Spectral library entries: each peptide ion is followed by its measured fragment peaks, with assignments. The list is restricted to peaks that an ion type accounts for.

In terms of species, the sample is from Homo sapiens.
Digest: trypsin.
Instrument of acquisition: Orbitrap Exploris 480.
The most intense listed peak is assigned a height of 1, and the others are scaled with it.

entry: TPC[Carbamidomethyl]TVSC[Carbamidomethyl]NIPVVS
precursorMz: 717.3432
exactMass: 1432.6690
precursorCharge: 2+
mass: [133.043, 169.134, 187.108, 197.128, 199.145, 205.118, 258.091, 275.083, 296.197, 341.129, 359.139, 362.114, 383.228, 388.164, 401.240, 442.175, 460.189, 475.197, 531.259, 541.246, 545.243, 559.256, 628.279, 646.287, 788.310, 806.310, 902.350, 920.361, 1005.457, 1015.434, 1016.429, 1033.445, 1229.562]
relInt: [0.08, 0.67, 0.04, 1.00, 0.04, 0.37, 0.04, 0.05, 0.38, 0.05, 0.07, 0.06, 0.05, 0.03, 0.45, 0.03, 0.07, 0.05, 0.04, 0.14, 0.03, 0.21, 0.04, 0.12, 0.05, 0.07, 0.11, 0.64, 0.07, 0.15, 0.15, 0.58, 0.05]
ion: ["imm(C(cam))", "internal-PV-CO", "y2-H2O", "internal-PV", "internal-VV", "y2", "internal-PC[Carbamidomethyl]", "internal-C[Carbamidomethyl]N", "internal-PVV", "b3-H2O", "b3", "internal-SC[Carbamidomethyl]N", "y4-H2O", "internal-C[Carbamidomethyl]NI", "y4", "b4-H2O", "b4", "internal-SC[Carbamidomethyl]NI", "a5", "b5-H2O", "internal-PC[Carbamidomethyl]TVS", "b5", "b6-H2O", "b6", "b7-H2O", "b7", "b8-H2O", "b8", "a9", "b9-H2O", "b9-H2O 13C", "b9", "b11"]
Confidence: confident, 99%

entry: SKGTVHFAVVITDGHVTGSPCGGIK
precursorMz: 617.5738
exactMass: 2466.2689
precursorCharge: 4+
mass: [120.081, 129.102, 130.086, 147.113, 171.113, 195.088, 216.135, 305.669, 379.204, 395.203, 414.722, 464.256, 513.792, 517.273, 528.269, 556.782, 574.303, 610.333, 614.298, 664.820, 665.321, 718.357, 721.362, 751.388, 770.893, 771.394, 819.403, 828.434, 918.466, 927.513, 1026.576, 1227.585, 1328.624]
relInt: [0.30, 1.00, 0.09, 0.13, 0.06, 0.06, 0.07, 0.17, 0.18, 0.08, 0.21, 0.15, 0.07, 0.06, 0.06, 0.08, 0.13, 0.25, 0.08, 0.13, 0.14, 0.19, 0.27, 0.16, 0.16, 0.18, 0.60, 0.08, 0.25, 0.10, 0.07, 0.06, 0.09]
ion: ["imm(F)", "y1-H2O", "y1-NH3", "y1", "internal-AV", "internal-GH", "b2", "b6++", "b7++", "internal-GTVH", "b8++", "b9++", "b10++", "b15+++", "y11++", "y12++", "y6", "b6", "y13++", "y14++", "y14++ 13C", "y8", "y15++", "y23+++", "y16++", "y16++ 13C", "y9", "b8", "y10", "b9", "b10", "y13", "y14"]
Confidence: confident, 99%

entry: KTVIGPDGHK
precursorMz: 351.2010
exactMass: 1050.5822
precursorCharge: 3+
mass: [127.086, 129.102, 130.086, 147.114, 155.081, 171.099, 173.128, 195.088, 201.124, 213.124, 230.150, 266.162, 268.135, 270.111, 277.140, 284.172, 305.650, 310.115, 311.209, 312.190, 329.218, 341.193, 407.170, 438.211, 456.220, 471.326, 499.324, 535.259, 553.272, 592.283, 610.294, 705.374, 723.376]
relInt: [0.28, 0.70, 0.15, 0.19, 0.09, 0.10, 0.47, 0.40, 0.23, 0.14, 0.13, 0.16, 0.45, 0.08, 0.75, 0.16, 0.45, 0.28, 0.24, 0.22, 1.00, 0.52, 0.20, 0.23, 0.72, 0.08, 0.26, 0.16, 0.50, 0.18, 0.91, 0.08, 0.20]
ion: ["internal-GP-CO", "y1-H2O", "y1-NH3", "y1", "internal-GP", "y3++", "internal-TV-CO", "internal-GH", "internal-TV", "b2-NH3", "b2", "y2-H2O", "y5-H2O++", "internal-GPD", "y5++", "y2", "y6++", "internal-DGH", "b3-H2O", "b3-NH3", "b3", "y3", "internal-PDGH", "y4-H2O", "y4", "a5", "b5", "y5-H2O", "y5", "y6-H2O", "y6", "y7-H2O", "y7"]
Confidence: confident, 99%